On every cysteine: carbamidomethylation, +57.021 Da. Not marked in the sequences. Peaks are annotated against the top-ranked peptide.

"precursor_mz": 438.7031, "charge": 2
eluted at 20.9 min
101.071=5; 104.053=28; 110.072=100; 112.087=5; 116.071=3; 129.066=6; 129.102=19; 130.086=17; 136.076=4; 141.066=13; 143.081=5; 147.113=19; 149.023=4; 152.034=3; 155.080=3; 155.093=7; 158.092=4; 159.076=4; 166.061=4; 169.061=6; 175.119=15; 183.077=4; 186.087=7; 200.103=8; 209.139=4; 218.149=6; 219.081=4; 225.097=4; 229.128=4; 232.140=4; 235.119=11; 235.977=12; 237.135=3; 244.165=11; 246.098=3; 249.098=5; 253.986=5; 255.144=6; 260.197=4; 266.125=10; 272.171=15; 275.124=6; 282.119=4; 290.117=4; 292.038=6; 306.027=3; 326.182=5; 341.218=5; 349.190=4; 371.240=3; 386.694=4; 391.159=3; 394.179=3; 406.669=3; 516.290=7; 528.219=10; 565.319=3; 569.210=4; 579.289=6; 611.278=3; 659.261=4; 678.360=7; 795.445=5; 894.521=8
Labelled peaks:
ion	m/z
y1 +K	147.113
y2 +A	218.149
y3 +M	349.190
y5 +FD	611.278
b2 +HQ	266.125
b4 +FD	528.219
b5 +M	659.261
y1-H2O	129.102
y1-NH3	130.086
b2-NH3	249.098
int. QFD	391.159
immonium Q	101.071
immonium M	104.053
immonium H	110.072
First choice: HQFDMAK (confidence 95%)
Formula: C38H57N11O11S; Calculated mass: 875.3960 Da; Explained intensity: 45%; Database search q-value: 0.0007; Measured neutral mass: 875.392 Da; Residues whose order the peaks leave open: H1-Q2, F3-D4

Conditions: The proteins underwent trypsin digestion. Fragmentation: HCD; instrument: Q Exactive HF.